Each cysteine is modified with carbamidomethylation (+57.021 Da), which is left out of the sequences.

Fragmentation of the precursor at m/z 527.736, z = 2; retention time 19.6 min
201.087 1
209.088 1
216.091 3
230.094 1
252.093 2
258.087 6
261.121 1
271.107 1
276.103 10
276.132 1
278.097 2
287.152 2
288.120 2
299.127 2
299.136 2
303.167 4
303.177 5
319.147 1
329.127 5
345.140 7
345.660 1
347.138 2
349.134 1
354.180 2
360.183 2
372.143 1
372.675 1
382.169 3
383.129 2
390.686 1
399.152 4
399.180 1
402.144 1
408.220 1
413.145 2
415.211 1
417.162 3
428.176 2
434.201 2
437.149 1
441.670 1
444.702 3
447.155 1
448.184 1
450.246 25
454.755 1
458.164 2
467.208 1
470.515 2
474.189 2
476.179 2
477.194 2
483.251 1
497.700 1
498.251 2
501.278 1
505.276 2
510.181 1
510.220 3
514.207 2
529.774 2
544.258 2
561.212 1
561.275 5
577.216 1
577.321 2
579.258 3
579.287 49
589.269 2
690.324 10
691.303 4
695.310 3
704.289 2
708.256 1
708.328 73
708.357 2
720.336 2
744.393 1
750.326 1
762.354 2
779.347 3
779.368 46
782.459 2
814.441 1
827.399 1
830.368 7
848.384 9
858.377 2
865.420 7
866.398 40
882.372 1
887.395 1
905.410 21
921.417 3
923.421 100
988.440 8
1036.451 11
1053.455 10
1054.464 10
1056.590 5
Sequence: MGSAEEFQR
Reliability: confident, 99%
Mods: none | Formula: C43H67N13O16S | Monoisotopic mass: 1053.4549 Da | Intensity explained: 72% | Protein: Electron transfer flavoprotein subunit alpha (CCNA_00763, A0A0H3C7R1) | Location: 202-210 | Order not fixed by the main ion series: Q8-R9
Marked peaks: 303.177 is y2+; 450.246 is y3+; 579.287 is y4+; 708.328 is y5+; 779.368 is y6+; 866.398 is y7+; 923.421 is y8+; 276.103 is b3+; 347.138 is b4+; 476.179 is b5+; 561.275 is y4-H2O+; 690.324 is y5-H2O+; 691.303 is y5-NH3+; 345.660 is y5-H2O++; 848.384 is y7-H2O+; 905.410 is y8-H2O+; 258.087 is b3-H2O+; 329.127 is b4-H2O+; 448.184 is a5+; 1054.464 is p+; 201.087 is int(AE); 276.132 is int(FQ); 288.120 is int(SAE); 345.140 is int(GSAE); 417.162 is int(SAEE)

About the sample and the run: Sample organism: Caulobacter vibrioides NA1000. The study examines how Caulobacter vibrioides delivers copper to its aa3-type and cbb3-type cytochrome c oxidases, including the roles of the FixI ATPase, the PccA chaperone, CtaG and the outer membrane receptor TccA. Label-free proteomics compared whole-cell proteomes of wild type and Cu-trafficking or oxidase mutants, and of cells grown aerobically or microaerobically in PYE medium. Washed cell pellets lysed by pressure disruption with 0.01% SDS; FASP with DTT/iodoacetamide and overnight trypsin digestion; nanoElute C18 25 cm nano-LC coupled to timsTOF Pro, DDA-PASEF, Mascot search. Digestion enzyme: trypsin. Which instrument? timsTOF Pro.